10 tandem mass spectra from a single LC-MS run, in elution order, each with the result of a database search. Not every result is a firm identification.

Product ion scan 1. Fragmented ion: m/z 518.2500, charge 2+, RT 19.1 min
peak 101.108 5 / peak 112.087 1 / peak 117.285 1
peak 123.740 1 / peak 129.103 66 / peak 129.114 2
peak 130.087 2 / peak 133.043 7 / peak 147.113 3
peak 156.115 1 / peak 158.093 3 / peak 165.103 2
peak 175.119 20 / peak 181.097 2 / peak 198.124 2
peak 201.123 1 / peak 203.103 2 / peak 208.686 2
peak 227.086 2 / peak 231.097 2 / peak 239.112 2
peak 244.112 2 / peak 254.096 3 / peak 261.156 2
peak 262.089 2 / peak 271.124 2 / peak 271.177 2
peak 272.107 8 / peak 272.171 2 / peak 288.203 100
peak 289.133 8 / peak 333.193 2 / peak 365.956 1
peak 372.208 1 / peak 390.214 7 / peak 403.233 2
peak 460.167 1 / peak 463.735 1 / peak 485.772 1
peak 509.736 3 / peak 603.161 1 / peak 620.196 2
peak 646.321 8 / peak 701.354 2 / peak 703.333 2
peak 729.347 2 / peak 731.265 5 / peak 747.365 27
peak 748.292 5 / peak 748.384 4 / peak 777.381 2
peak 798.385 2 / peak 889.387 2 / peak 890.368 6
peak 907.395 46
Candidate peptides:
1. KC[Carbamidomethyl]TENDIR 0.99
Intensity explained: 68%
Bond coverage: 6 of 7
Peak labels:
a1	101.108
immonium R-17	112.087
immonium R	129.114
immonium C(cam)	133.043
y1-17	158.093
y1	175.119
internal-TE-28	203.103
internal-TE	231.097
b2-18	271.124
y2-17	271.177
b2-17	272.107
y2	288.203
b2	289.133
y3	403.233
internal-TEND	460.167
parent-17^2	509.736
y5	646.321
y6-18	729.347
b6-17	731.265
y6	747.365
b6	748.292
y7-18	889.387
y7-17	890.368
y7	907.395

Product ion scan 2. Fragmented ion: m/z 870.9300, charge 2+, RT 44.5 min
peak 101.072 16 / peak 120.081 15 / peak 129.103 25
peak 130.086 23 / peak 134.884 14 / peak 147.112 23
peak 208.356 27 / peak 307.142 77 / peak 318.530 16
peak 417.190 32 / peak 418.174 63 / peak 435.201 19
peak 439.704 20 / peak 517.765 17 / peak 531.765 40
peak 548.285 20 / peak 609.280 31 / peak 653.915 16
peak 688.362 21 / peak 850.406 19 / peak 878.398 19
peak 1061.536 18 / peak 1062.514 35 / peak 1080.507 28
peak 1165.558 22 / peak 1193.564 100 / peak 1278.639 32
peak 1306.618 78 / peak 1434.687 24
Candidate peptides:
1. ETRQEYALAMIQC[Carbamidomethyl]K 0.90
Intensity explained: 68%
Bond coverage: 6 of 13
Peak labels:
immonium Q	101.072
y1-18	129.103
y1-17	130.086
y1	147.112
y2	307.142
y3-18	417.190
y3-17	418.174
y3	435.201
b7^2	439.704
b9^2	531.765
y4	548.285
a7	850.406
b7	878.398
b9	1062.514
y9-17	1080.507
a10	1165.558
b10	1193.564
b12	1434.687

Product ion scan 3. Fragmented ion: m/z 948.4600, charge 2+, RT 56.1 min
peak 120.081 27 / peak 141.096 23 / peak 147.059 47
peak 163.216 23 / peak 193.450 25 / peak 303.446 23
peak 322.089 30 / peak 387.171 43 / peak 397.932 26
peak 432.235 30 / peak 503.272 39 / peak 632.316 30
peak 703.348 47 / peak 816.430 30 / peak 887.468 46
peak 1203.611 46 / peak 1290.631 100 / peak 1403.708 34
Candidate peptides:
1. TFEDISEKGSLDQDRR 0.60
Peak labels:
immonium F	120.081
y10	1203.611
y11	1290.631
y12	1403.708

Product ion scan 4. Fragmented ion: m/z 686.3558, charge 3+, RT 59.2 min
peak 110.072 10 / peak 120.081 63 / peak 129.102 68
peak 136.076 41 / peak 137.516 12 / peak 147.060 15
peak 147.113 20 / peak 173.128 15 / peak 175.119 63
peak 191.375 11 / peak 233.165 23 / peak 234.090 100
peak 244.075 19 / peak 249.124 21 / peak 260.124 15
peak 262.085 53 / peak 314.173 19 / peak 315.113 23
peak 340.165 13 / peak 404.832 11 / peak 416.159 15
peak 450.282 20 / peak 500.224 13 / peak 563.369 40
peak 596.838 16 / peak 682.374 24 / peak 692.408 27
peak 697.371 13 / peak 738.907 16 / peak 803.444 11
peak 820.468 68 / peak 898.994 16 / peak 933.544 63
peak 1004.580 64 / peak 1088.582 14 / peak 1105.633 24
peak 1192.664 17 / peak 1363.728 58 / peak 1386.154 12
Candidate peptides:
1. M[Oxidation]SATFIGNNTAIQELFKR 0.90
Intensity explained: 40%
Bond coverage: 8 of 17
Peak labels:
immonium F	120.081
y1	175.119
internal-SAT	260.124
y3	450.282
y4	563.369
y5	692.408
y6-17	803.444
y6	820.468
y7	933.544
y8	1004.580
y9	1105.633

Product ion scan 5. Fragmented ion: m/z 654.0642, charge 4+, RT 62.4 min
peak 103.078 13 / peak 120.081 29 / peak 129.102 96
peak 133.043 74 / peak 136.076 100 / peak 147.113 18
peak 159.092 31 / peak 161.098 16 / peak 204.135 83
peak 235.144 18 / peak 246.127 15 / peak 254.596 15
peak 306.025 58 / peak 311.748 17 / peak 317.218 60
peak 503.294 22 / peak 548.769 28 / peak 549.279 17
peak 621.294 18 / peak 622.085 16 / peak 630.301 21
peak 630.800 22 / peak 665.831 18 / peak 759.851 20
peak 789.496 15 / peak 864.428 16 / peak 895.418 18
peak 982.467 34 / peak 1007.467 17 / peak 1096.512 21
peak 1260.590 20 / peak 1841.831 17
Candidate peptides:
1. KDTFFKDVDYVC[Carbamidomethyl]ISDNYWLGK 0.90
Intensity explained: 70%
Bond coverage: 9 of 20
Peak labels:
immonium F	120.081
y1-18	129.102
immonium C(cam)	133.043
immonium Y	136.076
y1	147.113
immonium W	159.092
y2	204.135
y3	317.218
y4	503.294
b9^2	548.769
b5-18	621.294
b10^2	630.301
b10^2 M+1	630.800
b12^2	759.851
b7-18	864.428
y7	895.418
y8	982.467

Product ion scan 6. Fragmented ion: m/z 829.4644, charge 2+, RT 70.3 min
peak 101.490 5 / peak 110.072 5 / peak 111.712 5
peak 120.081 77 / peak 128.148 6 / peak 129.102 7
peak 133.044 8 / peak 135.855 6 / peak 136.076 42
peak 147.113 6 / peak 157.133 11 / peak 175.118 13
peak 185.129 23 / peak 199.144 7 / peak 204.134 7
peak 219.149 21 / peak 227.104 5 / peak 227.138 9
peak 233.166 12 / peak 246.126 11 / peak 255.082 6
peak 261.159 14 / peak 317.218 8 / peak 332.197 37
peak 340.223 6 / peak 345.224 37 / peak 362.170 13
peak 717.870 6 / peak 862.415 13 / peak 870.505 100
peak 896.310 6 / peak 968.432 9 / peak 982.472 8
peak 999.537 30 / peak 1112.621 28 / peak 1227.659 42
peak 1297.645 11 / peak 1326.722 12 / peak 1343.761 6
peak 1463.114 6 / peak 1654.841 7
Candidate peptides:
1. ALFVDLEPTVIDGIR 0.99
Intensity explained: 66%
Bond coverage: 8 of 14
Peak labels:
immonium F	120.081
a2	157.133
y1	175.118
b2	185.129
internal-EP	227.104
internal-LF-28	233.166
internal-LF	261.159
b3	332.197
y3	345.224
internal-FVD	362.170
y8	870.505
y9	999.537
y10	1112.621
y11	1227.659
y12	1326.722

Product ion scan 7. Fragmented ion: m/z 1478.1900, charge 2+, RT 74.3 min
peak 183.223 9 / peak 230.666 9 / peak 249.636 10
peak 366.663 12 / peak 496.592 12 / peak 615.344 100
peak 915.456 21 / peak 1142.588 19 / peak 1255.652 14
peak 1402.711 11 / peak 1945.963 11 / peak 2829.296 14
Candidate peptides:
1. SDFEQNGTMGNVC[Carbamidomethyl]LFLNLANDPTIER 0.60
Peak labels:
y5	615.344
y8	915.456
y10	1142.588
y11	1255.652
y12	1402.711
y17	1945.963

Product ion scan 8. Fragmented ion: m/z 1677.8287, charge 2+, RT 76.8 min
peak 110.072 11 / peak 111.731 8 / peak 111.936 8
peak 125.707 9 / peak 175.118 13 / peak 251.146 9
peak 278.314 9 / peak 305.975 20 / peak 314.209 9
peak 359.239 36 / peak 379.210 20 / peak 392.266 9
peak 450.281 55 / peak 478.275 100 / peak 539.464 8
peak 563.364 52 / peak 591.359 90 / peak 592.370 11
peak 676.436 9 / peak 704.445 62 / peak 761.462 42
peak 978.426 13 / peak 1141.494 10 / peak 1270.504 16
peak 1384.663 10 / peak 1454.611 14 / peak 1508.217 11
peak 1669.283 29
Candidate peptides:
1. VLGAHILGPGAGEMVNEAALALEYGASC[Carbamidomethyl]EDIAR 0.90
Intensity explained: 73%
Bond coverage: 8 of 32
Peak labels:
immonium H	110.072
y1	175.118
y3	359.239
internal-LGAH	379.210
a5	450.281
b5	478.275
a6	563.364
b6	591.359
b7	704.445
b8	761.462
y9	978.426
y10	1141.494

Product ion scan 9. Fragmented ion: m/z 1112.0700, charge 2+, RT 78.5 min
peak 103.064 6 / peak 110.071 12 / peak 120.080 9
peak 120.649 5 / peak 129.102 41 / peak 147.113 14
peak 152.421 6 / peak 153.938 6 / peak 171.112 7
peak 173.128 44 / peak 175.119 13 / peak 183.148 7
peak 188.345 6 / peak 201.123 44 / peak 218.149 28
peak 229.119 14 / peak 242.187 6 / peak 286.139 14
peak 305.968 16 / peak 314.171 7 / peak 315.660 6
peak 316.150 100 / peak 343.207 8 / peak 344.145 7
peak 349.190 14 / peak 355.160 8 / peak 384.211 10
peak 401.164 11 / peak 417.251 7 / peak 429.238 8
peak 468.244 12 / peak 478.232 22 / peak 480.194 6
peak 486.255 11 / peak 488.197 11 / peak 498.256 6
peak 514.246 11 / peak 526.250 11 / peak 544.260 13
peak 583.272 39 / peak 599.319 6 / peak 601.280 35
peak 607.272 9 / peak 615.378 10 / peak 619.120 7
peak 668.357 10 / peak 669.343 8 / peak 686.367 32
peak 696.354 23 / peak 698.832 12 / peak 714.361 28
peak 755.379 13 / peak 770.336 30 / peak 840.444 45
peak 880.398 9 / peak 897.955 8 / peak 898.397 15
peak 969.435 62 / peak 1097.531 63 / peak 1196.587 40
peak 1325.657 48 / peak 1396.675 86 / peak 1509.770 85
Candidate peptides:
1. SLDLDGIIAEVKAQYEEMAK 0.99
Intensity explained: 82%
Bond coverage: 18 of 19
Peak labels:
y1-18	129.102
y1	147.113
internal-GI	171.112
a2	173.128
b2	201.123
y2	218.149
internal-LD	229.119
internal-LDG	286.139
internal-IAE	314.171
b3	316.150
internal-DLD	344.145
y3	349.190
internal-DLDG	401.164
b4	429.238
y4	478.232
b5-18	526.250
b5	544.260
b6-18	583.272
b6	601.280
y5	607.272
a7	686.367
b7-18	696.354
y12^2	698.832
b7	714.361
y13^2	755.379
y6	770.336
y15^2	840.444
y7-18	880.398
y16^2	897.955
y7	898.397
y8	969.435
y9	1097.531
y10	1196.587
y11	1325.657
y12	1396.675
y13	1509.770

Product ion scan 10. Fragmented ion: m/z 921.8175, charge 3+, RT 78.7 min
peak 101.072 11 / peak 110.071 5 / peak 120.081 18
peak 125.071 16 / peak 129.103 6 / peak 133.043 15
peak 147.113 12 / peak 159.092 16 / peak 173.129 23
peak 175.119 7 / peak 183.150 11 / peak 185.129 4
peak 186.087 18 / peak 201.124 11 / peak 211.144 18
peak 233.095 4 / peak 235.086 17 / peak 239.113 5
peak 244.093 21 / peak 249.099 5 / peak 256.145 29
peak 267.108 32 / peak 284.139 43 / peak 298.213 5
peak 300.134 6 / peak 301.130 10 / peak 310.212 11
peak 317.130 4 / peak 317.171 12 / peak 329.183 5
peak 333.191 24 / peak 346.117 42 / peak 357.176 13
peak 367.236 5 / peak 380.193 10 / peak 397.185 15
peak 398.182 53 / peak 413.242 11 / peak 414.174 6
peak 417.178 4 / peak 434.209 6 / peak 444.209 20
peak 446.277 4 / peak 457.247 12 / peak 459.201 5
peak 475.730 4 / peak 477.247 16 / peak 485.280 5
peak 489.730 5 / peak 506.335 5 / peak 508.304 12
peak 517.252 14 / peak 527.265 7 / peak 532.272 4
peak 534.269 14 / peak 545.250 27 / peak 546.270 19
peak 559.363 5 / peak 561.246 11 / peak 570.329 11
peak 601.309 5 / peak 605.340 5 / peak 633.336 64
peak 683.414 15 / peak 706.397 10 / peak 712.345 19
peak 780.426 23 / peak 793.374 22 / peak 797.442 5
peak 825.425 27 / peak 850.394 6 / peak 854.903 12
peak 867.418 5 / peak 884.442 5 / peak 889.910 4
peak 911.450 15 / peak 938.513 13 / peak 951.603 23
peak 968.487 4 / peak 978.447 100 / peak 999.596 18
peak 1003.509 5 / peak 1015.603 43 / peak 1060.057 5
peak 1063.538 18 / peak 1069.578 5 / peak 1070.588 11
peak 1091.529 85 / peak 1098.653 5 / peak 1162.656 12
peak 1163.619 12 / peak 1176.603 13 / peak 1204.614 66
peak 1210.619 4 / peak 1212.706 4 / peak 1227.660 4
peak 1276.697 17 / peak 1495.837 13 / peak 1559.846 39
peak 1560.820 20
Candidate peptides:
1. HEPIGVC[Carbamidomethyl]GQIIPWNFPLVM[Oxidation]LIWK 0.90
Intensity explained: 68%
Bond coverage: 15 of 22
Peak labels:
immonium Q	101.072
immonium H	110.071
immonium F	120.081
y1-18	129.103
immonium C(cam)	133.043
y1	147.113
immonium W	159.092
internal-PI-28	183.150
internal-GQ	186.087
internal-PI	211.144
a2	239.113
b2-18	249.099
internal-PW-28	256.145
b2	267.108
internal-PW	284.139
internal-WN	301.130
internal-PLV	310.212
internal-GVC[Carbamidomethyl]	317.130
b6^2	317.171
y2	333.191
internal-C[Carbamidomethyl]GQ	346.117
internal-PIGV	367.236
b7^2	397.185
internal-PWN	398.182
y3	446.277
internal-PLVM[Oxidation]	457.247
internal-C[Carbamidomethyl]GQI	459.201
b4	477.247
b9^2	489.730
y8^2	508.304
internal-PIGVC[Carbamidomethyl]	527.265
b5	534.269
internal-PWNF	545.250
b10^2	546.270
y4	559.363
internal-PLVM[Oxidation]L	570.329
a6	605.340
b6	633.336
internal-PLVM[Oxidation]LI	683.414
y5	706.397
y12^2	780.426
b7	793.374
b8	850.394
y8-64	951.603
b9	978.447
y8	1015.603
a10	1063.538
b10	1091.529
b11	1204.614
y12	1559.846

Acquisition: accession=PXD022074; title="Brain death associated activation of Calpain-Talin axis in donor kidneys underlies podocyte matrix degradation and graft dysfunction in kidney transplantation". The sample originates from Homo sapiens. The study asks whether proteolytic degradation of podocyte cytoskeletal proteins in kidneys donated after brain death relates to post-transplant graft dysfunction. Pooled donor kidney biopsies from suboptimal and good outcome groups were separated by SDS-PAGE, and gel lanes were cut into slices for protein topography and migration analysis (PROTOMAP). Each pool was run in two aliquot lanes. The sample: run type: fraction series; material: kidney cortex biopsy, pooled; fraction: gel slice 13. Digested with trypsin. What were the spectra measured on? Q Exactive HF.